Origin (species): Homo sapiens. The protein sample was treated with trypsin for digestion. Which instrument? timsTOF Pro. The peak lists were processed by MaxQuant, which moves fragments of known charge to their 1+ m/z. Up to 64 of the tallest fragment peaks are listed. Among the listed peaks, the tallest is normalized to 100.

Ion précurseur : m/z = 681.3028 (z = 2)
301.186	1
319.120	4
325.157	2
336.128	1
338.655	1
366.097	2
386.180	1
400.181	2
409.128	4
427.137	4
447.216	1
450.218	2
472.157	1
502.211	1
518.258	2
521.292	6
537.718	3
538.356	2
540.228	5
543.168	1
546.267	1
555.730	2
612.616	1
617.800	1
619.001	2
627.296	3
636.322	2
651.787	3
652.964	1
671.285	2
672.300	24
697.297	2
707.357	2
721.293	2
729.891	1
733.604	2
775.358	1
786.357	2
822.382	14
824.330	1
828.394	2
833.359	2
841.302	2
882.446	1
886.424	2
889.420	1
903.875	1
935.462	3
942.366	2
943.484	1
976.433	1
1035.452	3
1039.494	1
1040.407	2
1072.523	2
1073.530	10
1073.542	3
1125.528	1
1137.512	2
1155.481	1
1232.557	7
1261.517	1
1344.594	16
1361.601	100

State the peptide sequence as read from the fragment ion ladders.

The precursor appears at m/z 681.3028 with charge 2+; its neutral mass is 1360.591 Da.

y ladder as read from the C-terminus, with water plus a proton (19.018) as the base:
y ion 521.292: +502.274 = an unread stretch
y ion 636.322: +115.030 = D
y ion 707.357: +71.035 = A
y ion 822.382: +115.025 = tentatively D
y ion 935.462: +113.080 = L/I
y ion 1072.523: +137.061 = H
y ion 1232.557: +160.034 = C(+57.02)
From the last y ion to the whole peptide (MH+): 129.04 = E

Reading the b ions from the N-terminus, with a proton (1.007) as the start:
b ion 427.137: +426.130 = an unread stretch
b ion 540.228: +113.091 = L/I
b ion 841.302: +301.074 = an unread stretch
b ion 942.366: +101.064 = T
Last b ion to MH+ minus water: 401.22 = an unread stretch

What the steps support is EC[+57.0215]HL[115.025]ADT[401.22]; they leave the rest open. Any L could be I.

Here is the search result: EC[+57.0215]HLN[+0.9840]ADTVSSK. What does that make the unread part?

115.025: N[+0.9840], 115.027 by calculation
401.22: VSSK, 401.227 by calculation
Peptide mass: 1360.593 Da (calculated).

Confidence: 99%
Fragment annotation: 521.29 is y5; 636.32 is y6; 707.36 is y7; 822.38 is y8; 935.46 is y9; 1072.52 is y10; 1232.56 is y11; 427.14 is b3; 540.23 is b4; 841.30 is b7; 942.37 is b8; 409.13 is b3-H2O; 555.73 is b10-H2O 2+; 672.30 is p-H2O 2+; 1361.60 is p